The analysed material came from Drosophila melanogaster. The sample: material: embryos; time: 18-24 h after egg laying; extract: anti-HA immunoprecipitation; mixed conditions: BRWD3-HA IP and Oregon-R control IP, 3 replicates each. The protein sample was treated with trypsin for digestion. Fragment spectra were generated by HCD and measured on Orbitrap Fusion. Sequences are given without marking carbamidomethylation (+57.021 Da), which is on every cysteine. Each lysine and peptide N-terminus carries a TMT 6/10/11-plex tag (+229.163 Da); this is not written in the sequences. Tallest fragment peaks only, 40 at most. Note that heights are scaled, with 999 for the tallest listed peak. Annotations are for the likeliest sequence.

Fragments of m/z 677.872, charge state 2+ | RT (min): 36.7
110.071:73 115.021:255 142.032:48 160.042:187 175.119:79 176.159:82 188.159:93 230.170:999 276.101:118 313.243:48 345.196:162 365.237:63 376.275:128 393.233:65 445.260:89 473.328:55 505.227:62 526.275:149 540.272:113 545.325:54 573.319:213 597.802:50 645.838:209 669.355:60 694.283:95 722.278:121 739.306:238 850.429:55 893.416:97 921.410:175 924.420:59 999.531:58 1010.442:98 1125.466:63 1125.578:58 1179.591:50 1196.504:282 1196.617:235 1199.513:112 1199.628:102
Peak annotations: 376.275 [y1] | 393.233 [b1] | 365.237 [a1] | 669.355 [precursor-NH3 2+] | 230.170 [intact tag]
Leading candidate: YNNQETK - 90%
Mods: only the fixed ones; Molecular formula: C53[13C]8H97N13[15N]2O19; Share of listed intensity explained: 25%; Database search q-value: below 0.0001; Order taken from the database: N2-T6